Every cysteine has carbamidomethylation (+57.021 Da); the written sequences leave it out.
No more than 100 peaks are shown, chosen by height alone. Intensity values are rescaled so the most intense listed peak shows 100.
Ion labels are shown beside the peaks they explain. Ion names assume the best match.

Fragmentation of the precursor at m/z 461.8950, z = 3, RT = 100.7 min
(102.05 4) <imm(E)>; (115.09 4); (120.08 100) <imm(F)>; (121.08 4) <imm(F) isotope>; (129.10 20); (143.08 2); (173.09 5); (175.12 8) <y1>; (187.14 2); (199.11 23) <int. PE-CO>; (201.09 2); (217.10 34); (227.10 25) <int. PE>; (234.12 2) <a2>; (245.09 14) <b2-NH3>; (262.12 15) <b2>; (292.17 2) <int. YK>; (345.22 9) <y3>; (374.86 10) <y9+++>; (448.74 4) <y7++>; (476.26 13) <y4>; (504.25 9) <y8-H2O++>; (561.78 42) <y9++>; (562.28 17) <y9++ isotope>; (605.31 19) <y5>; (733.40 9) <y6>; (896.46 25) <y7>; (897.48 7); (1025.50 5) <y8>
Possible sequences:
  FNPEYKEMGLR | 0.99
PTMs: none; Chemical formula: C62H94N16O18S; Calculated mass: 1382.6653 Da; Bond coverage: 8 of 10; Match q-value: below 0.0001; Protein match: 3-oxoacyl-[acyl-carrier-protein] synthase 1 (fabB, Q88FC3); Protein positions: 35-45; Protein's organism: Pseudomonas putida; Neutral mass: 1382.663 Da; Order taken from the database: F1-N2, G9-L10

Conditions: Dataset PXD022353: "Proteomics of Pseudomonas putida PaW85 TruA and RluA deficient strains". Origin (species): Pseudomonas putida KT2440. The peptides result from digestion with trypsin. The spectra were recorded on LTQ Orbitrap XL.